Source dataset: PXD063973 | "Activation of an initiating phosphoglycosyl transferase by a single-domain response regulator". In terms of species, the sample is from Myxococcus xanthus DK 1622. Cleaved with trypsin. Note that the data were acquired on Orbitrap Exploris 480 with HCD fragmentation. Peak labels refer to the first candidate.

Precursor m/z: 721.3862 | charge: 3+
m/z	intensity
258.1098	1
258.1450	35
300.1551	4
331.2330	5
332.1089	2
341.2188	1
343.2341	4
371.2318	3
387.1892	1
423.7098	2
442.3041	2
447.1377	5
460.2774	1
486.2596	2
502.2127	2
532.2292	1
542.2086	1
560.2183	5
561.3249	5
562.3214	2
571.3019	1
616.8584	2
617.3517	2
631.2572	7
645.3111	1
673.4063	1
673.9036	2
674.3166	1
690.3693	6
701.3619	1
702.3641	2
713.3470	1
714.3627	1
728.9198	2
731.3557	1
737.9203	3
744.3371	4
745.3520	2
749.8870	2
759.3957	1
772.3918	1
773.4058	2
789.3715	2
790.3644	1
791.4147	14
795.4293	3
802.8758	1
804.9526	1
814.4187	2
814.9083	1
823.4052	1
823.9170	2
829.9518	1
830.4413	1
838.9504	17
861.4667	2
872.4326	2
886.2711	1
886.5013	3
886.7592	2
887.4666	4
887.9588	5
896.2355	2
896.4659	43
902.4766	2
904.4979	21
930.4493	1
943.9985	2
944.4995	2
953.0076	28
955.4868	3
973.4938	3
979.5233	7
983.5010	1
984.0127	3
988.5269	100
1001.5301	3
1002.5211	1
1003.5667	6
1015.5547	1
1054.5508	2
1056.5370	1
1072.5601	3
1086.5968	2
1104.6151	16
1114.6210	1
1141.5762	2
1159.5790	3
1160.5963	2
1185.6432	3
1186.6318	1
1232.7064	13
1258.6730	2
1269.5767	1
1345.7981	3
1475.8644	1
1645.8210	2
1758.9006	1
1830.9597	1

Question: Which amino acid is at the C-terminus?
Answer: Lysine, symbol K.

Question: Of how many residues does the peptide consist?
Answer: It contains 20 residues.

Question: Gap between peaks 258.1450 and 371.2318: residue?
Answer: Between the peaks lies a gap of 113.0868, matching leucine or isoleucine (L/I), for which the residue mass is 113.0841.

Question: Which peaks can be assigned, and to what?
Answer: 258.1450 b3, 300.1551 internal-AID, 331.2330 y3, 332.1089 internal-SDE, 343.2341 a4, 371.2318 b4, 387.1892 internal-AIDS, 442.3041 internal-IKTV, 447.1377 internal-DSDE, 460.2774 y4, 486.2596 b5, 561.3249 y5, 616.8584 y11 2+, 673.4063 y12 2+, 690.3693 y6, 728.9198 y13-H2O 2+, 737.9203 y13 2+, 773.4058 y7-H2O, 791.4147 y7, 795.4293 y14 2+, 829.9518 y15-H2O 2+, 830.4413 y15-NH3 2+, 838.9504 y15 2+, 886.5013 y8-H2O, 887.4666 y8-NH3, 887.9588 y16-NH3 2+, 896.4659 y16 2+, 904.4979 y8, 930.4493 b9, 943.9985 y17-H2O 2+, 944.4995 y17-NH3 2+, 953.0076 y17 2+, 979.5233 y18-H2O 2+, 988.5269 y18 2+, 1003.5667 y9, 1086.5968 y10-H2O, 1104.6151 y10, 1141.5762 b11-H2O, 1159.5790 b11, 1232.7064 y11, 1345.7981 y12

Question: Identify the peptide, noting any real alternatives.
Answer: SVAIDSDEIKTVLTETELAK
Est. probability: 99%

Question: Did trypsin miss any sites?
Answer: No cut occurred after K10, so the count is 1.

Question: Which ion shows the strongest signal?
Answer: The ion observed at m/z 988.5269 is y18 2+. It represents the last 18 residues (AIDSDEIKTVLTETELAK), charge 2+.

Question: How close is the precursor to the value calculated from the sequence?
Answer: Theory gives m/z 721.3861; the error is then +0.1 ppm.

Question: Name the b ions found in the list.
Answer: b3, b4, b5, b9 and b11.